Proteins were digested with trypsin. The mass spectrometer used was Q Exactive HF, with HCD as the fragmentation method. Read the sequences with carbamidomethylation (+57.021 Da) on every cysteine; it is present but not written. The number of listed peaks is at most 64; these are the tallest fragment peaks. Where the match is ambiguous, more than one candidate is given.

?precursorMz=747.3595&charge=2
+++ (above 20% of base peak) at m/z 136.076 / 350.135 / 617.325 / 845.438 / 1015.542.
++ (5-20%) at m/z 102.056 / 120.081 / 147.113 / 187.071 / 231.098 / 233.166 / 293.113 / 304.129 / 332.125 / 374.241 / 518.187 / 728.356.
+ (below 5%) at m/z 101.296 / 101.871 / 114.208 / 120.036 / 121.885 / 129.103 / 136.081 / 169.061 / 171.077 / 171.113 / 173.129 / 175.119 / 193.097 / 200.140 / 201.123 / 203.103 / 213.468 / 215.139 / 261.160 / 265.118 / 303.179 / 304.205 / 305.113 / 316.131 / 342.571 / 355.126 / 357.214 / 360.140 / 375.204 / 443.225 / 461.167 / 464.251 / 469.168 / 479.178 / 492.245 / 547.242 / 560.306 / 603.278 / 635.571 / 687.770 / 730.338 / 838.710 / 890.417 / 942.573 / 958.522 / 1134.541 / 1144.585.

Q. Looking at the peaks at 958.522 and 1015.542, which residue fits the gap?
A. A difference of 57.020 is observed; it matches glycine (G), residue mass 57.021.

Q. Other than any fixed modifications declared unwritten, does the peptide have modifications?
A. The answer is no.

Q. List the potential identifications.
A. EGYEGLVEGGENIK
Estimated probability: 99%
Also possible: none close

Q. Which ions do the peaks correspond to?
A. 147.113 -> y_1 +K | 374.241 -> y_3 +NI | 560.306 -> y_5 +GE | 617.325 -> y_6 +G | 845.438 -> y_8 +VE | 958.522 -> y_9 +L | 1015.542 -> y_10 +G | 1144.585 -> y_11 +E | 187.071 -> b_2 +EG | 350.135 -> b_3 +Y | 479.178 -> b_4 +E | 129.103 -> y_1-18 | 357.214 -> y_3-17 | 728.356 -> y_7-18 | 169.061 -> b_2-18 | 332.125 -> b_3-18 | 461.167 -> b_4-18 | 518.187 -> b_5-18 | 730.338 -> b_7-18 | 102.056 -> a_1 | 171.113 -> internal GL | 265.118 -> internal YE-28 | 293.113 -> internal YE | 136.076 -> immonium Y

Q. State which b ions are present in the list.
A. b2, b3 and b4.

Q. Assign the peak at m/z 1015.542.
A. That peak, m/z 1015.542, is y_10: the last 10 residues (GLVEGGENIK), charge 1+.